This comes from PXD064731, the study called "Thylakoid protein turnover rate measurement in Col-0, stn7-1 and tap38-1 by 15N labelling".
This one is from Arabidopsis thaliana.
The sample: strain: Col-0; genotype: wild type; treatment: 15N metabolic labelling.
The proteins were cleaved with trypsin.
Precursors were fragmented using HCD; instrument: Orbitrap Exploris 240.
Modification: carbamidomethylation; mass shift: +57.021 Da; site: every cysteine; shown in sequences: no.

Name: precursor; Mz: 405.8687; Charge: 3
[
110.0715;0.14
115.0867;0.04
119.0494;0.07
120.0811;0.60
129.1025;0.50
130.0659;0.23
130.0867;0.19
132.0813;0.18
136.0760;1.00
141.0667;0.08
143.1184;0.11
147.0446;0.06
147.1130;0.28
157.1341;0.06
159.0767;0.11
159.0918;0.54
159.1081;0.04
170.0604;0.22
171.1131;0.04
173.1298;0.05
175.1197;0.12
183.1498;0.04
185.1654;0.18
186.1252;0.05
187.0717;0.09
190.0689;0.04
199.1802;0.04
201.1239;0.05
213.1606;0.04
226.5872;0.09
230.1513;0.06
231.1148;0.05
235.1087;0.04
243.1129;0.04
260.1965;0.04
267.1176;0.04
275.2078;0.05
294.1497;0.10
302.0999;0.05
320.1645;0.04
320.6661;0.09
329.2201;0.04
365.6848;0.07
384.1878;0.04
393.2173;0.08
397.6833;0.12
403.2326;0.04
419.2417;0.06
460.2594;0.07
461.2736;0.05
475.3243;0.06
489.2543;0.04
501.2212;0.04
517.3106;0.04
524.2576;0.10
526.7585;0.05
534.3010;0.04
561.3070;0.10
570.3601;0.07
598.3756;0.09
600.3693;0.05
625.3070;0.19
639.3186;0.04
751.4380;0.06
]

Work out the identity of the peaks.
{"147.1130": "y(1) +K", "275.2078": "y(2) +K", "475.3243": "y(4) +SI", "751.4380": "y(6) +FE", "129.1025": "y(1)-18", "130.0867": "y(1)-17", "489.2543": "y(8)-18^2", "302.0999": "GED internal", "329.2201": "SIK internal", "120.0811": "F immonium", "136.0760": "Y immonium"}

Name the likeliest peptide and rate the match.
YGEDFESIKK - confident, 99%

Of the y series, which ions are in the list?
y1, y2, y4 and y6.

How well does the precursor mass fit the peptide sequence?
Since the calculated m/z is 405.8679, the error works out to +1.9 ppm.